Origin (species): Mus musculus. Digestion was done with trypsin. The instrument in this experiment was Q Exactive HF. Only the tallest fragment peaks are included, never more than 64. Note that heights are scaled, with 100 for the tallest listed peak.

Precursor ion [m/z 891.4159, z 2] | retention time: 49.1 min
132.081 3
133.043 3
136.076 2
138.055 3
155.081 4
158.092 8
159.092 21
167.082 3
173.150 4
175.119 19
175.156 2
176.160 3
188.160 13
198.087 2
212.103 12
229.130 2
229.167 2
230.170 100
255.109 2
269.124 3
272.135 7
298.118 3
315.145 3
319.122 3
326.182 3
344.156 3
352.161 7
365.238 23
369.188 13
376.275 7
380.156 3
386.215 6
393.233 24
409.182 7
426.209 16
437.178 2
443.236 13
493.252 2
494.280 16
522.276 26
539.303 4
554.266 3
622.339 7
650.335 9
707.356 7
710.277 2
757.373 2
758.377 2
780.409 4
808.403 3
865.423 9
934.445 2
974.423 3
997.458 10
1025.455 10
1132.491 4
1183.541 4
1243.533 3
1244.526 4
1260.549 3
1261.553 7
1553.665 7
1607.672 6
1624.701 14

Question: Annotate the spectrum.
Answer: 175.12 (y1 +R), 386.22 (y3 +PN), 443.24 (y4 +G), 757.37 (y6 +WQ), 974.42 (y8 +GC(cam)), 1132.49 (y10 +GT), 1260.55 (y11 +Q), 393.23 (b1 +(tmt)-Y), 522.28 (b2 +E), 650.34 (b3 +Q), 707.36 (b4 +G), 808.40 (b5 +T), 865.42 (b6 +G), 1025.46 (b7 +C(cam)), 158.09 (y1-NH3), 272.14 (y2-NH3), 369.19 (y3-NH3), 426.21 (y4-NH3), 554.27 (y5-NH3), 1243.53 (y11-NH3), 365.24 (a1), 494.28 (a2), 622.34 (a3), 780.41 (a5), 997.46 (a7), 155.08 (int. GP), 212.10 (int. PN), 269.12 (int. GPN), 315.15 (int. WQ), 344.16 (int. QGTG), 133.04 (imm(C(cam))), 136.08 (imm(Y)), 159.09 (imm(W)), 230.17 (cleaved tag), 1244.53 (y11-NH3 13C)

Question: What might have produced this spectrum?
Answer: (tmt)-YEQGTGC(cam)WQGPNR
Confidence in the match: confident

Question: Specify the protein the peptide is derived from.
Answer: Glucosidase 2 subunit beta (Prkcsh, O08795), residues 458 to 470.

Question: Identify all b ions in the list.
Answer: b1, b2, b3, b4, b5, b6 and b7.

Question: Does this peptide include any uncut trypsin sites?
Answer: None present.

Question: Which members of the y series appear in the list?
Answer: y1, y3, y4, y6, y8, y10 and y11.